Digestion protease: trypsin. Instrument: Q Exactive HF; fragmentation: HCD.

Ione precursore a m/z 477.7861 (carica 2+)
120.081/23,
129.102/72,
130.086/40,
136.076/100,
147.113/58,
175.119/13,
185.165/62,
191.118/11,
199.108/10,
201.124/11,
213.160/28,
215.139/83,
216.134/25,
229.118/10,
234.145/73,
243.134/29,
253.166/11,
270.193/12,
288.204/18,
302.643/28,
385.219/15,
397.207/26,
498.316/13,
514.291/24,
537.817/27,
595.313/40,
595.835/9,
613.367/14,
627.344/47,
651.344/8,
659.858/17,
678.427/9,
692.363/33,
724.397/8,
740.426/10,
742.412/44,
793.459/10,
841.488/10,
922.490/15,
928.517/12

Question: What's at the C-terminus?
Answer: Arginine [R].

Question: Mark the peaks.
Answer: 175.119: y1 | 288.204: y2 | 514.291: y4 | 613.367: y5 | 742.412: y6 | 841.488: y7 | 213.160: b2 | 270.193: y2-H2O | 724.397: y6-H2O | 185.165: a2

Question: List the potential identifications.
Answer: {"LVEVPEIR": "almost certain"}
Probably mixed in: LEDLRIPPTYSK/3 at m/z 477.93, with 147.113: y1 | 234.145: y2 | 243.134: b2 | 397.207: y3 | 595.313: y5 | 627.344: b5 | 692.363: y6 | 740.426: b6